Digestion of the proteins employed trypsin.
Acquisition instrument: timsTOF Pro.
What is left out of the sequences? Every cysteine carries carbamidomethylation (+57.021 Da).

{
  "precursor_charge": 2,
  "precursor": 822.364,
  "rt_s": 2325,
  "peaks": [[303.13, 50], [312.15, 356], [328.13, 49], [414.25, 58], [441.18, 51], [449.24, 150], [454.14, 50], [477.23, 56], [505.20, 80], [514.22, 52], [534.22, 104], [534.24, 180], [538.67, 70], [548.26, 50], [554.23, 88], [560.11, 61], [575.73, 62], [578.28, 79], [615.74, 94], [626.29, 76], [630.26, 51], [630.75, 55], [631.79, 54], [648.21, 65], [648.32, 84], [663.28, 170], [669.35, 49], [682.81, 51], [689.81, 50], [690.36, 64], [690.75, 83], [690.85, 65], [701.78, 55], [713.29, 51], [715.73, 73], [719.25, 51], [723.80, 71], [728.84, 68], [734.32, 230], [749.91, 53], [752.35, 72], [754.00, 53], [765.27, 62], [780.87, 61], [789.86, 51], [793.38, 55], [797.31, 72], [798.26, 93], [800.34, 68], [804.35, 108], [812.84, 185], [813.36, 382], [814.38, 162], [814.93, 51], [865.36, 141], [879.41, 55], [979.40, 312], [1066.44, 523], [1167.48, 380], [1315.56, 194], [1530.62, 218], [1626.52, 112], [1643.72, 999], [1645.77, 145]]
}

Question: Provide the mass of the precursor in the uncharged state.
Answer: 1642.713 Da; that is (m/z − 1.00728) times 2.

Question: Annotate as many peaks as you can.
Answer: 534.24 y4 | 663.28 y5 | 734.32 y6 | 865.36 y7 | 979.40 y8 | 1066.44 y9 | 1167.48 y10 | 1530.62 y13 | 477.23 b4 | 578.28 b5 | 575.73 y10-17^2 | 713.29 y12-18^2 | 312.15 b3-18 | 449.24 a4 | 813.36 precursor-18^2 | 303.13 int. TSN

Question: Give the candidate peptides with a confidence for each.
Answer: ISEFTSNMAEEEEK (confident)

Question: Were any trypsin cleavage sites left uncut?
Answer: No.